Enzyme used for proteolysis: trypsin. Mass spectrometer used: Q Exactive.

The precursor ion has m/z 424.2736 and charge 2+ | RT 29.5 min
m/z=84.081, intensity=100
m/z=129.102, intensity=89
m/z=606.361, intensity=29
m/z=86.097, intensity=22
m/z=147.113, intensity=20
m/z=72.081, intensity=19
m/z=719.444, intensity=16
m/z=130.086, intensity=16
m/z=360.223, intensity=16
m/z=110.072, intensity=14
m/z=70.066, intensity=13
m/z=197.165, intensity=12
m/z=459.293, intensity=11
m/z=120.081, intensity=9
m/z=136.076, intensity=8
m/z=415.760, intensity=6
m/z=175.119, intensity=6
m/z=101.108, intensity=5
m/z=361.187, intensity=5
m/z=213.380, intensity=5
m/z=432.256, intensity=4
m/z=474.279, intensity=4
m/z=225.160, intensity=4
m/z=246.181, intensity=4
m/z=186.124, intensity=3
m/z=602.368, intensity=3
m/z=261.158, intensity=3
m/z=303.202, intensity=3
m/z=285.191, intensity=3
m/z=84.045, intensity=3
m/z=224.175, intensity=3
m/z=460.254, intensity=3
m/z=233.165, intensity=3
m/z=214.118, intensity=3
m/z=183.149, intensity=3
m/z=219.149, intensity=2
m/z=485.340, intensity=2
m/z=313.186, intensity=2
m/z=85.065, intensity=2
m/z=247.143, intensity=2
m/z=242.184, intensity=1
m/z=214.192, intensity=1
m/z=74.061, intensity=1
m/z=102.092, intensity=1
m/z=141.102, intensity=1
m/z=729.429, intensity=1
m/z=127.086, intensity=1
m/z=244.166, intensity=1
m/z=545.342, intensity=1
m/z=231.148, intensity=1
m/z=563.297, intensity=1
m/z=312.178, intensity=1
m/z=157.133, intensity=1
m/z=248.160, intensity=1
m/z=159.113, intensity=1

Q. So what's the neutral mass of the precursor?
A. Using (m/z − 1.00728) × 2, the mass is 846.533 Da.

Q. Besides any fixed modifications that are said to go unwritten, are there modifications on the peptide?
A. No, nothing to report.

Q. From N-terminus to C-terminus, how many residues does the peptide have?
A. The peptide has 8 residues.

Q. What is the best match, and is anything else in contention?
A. KLFVGGVK, 99%

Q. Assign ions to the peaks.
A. 147.113 is y1, 246.181 is y2, 303.202 is y3, 360.223 is y4, 459.293 is y5, 606.361 is y6, 719.444 is y7, 242.184 is b2, 545.342 is b5, 602.368 is b6, 129.102 is y1-H2O, 130.086 is y1-NH3, 285.191 is y3-H2O, 224.175 is b2-H2O, 225.160 is b2-NH3, 101.108 is a1, 214.192 is a2, 415.760 is parent-NH3++, 214.118 is int VGG, 313.186 is int VGGV, 361.187 is int FVGG, 72.081 is Imm-V, 84.081 is Imm-K-NH3, 86.097 is Imm-L/I, 120.081 is Imm-F

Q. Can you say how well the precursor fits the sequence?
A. Since the calculated m/z is 424.2736, the error works out to -0.1 ppm.